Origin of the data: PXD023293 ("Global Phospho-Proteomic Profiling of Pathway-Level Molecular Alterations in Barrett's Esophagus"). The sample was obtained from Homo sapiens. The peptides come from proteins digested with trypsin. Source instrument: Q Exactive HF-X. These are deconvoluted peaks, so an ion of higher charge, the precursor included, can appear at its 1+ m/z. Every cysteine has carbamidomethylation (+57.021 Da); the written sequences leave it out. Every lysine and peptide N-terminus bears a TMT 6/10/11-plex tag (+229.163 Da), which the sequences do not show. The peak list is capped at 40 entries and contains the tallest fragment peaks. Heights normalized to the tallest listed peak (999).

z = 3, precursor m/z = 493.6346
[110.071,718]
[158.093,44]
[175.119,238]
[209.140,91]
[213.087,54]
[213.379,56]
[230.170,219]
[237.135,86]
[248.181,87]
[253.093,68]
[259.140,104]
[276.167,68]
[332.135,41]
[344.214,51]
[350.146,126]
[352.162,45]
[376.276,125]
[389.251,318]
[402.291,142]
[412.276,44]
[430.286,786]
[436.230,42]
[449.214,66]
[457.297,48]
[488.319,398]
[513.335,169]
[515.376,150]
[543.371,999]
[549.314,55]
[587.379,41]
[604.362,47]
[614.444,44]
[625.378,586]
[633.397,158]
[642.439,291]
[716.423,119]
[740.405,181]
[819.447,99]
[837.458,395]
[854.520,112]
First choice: SLLVPDHVITR
Match confidence: 99%
Also possible: none in contention
Modifications: only the fixed ones | Elemental formula: C64[13C]4H116N17[15N]O18 | Intensity explained: 86% | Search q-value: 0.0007 | Protein: Adenylate kinase 4, mitochondrial (AK4, P27144) | Position in protein: 61-71 | Species: Homo sapiens | Measured neutral mass: 1477.882 Da | Residues whose order the peaks leave open: S1-L2
Peak identities: H immonium = 110.071 | y1-NH3 = 158.093 | y1 = 175.119 | int. HV-CO = 209.140 | int. PD = 213.087 | whole tag = 230.170 | int. HV = 237.135 | int. DH = 253.093 | y2-NH3 = 259.140 | y2 = 276.167 | int. PDH = 350.146 | int. DHV = 352.162 | y3 = 389.251 | a2 = 402.291 | b2-H2O = 412.276 | b2 = 430.286 | int. VPDH = 449.214 | y4 = 488.319 | a3 = 515.376 | b3 = 543.371 | a4 = 614.444 | y5 = 625.378 | b4 = 642.439 | y6 = 740.405 | y7-H2O = 819.447 | y7 = 837.458 | b6 = 854.520